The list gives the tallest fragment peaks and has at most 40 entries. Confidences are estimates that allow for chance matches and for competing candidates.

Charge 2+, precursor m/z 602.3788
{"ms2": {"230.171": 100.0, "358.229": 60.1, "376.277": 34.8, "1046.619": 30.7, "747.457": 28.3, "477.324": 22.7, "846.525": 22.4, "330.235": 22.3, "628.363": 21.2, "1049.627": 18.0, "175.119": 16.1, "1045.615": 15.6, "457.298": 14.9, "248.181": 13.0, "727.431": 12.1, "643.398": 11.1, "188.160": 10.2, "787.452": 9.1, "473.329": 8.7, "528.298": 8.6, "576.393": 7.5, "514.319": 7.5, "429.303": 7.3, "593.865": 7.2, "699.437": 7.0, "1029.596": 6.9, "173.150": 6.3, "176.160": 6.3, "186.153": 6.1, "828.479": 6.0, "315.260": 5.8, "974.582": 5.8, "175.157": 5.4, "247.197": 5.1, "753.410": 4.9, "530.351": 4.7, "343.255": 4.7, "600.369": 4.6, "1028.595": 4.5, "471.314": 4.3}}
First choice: (tmt)-QVGNVTK(tmt) - 99%
Molecular formula: C47[13C]8H96N12[15N]2O15; Precursor error: +3.5 ppm; Matched intensity: 65%; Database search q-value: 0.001; Taxon: Mus musculus
Marked peaks:
ion	m/z
cleaved tag	230.171
a1+	330.235
b1+	358.229
y1+	376.277
a2+	429.303
b2+	457.298
y2+	477.324
b3+	514.319
y3+	576.393
precursor-NH3++	593.865
a4+	600.369
b4+	628.363
a5+	699.437
b5+	727.431
y5+	747.457
b6+	828.479
y6+	846.525

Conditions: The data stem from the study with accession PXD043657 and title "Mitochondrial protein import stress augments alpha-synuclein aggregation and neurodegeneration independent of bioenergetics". The sample originates from Mus musculus. Mouse model of Parkinson disease expressing A53T alpha-synuclein was compared with the same model carrying a mild mitochondrial protein import clogger (Ant1 mutant). Detergent-insoluble fractions of spinal cord were analysed by TMT proteomics to find co-aggregating mitochondrial proteins. Proteolytic enzyme: trypsin. The instrument in this experiment was Orbitrap Fusion Lumos.